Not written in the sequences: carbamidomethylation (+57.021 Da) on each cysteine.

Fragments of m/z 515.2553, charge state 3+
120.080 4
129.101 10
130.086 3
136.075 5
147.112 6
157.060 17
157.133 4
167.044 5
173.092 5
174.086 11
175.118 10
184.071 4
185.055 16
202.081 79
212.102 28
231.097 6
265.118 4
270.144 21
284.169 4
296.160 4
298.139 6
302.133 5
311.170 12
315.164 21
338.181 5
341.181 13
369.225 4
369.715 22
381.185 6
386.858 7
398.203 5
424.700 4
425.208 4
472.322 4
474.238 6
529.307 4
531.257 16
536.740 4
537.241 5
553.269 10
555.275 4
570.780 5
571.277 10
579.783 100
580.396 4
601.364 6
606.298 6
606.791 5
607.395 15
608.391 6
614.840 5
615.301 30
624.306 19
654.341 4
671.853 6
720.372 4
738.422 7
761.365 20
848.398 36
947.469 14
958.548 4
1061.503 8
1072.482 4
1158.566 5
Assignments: {"y1": 175.118, "y2": 338.181, "y4": 553.269, "y5": 624.306, "y6": 761.365, "y6^2+": 381.185, "y7": 848.398, "y7^2+": 424.700, "y8": 947.469, "y8^2+": 474.238, "y9": 1061.503, "y9^2+": 531.257, "y10": 1158.566, "y10^2+": 579.783, "y11^2+": 615.301, "b2": 202.081, "b3": 315.164, "y5-H2O": 606.298, "y10-H2O^2+": 570.780, "y11-NH3^2+": 606.791, "b2-H2O": 184.071, "b2-NH3": 185.055, "b3-NH3": 298.139, "a2": 174.086, "internal AT": 173.092, "internal PN": 212.102, "internal PNV": 311.170, "internal PNVS": 398.203, "Imm-Y": 136.075}
Peptide candidates:
  SNLAPNVSHATNYR: 0.90
Mods: none; Elemental formula: C65H102N22O22; Theoretical neutral mass: 1542.7539 Da; Mass error: -6.4 ppm; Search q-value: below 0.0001; Protein: WD_REPEATS_REGION domain-containing protein (sec-31, G5EFY6); Protein's organism: Caenorhabditis elegans; Residues the ladder does not order: S1-N2, T11-N12

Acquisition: The origin of the sample is Caenorhabditis elegans. Experimental condition: material: embryos; treatment: heat stress (26 °C); extract: GFP-Trap immunoprecipitation. The sample was digested using trypsin. Spectra from Orbitrap Exploris 480, fragmentation method HCD.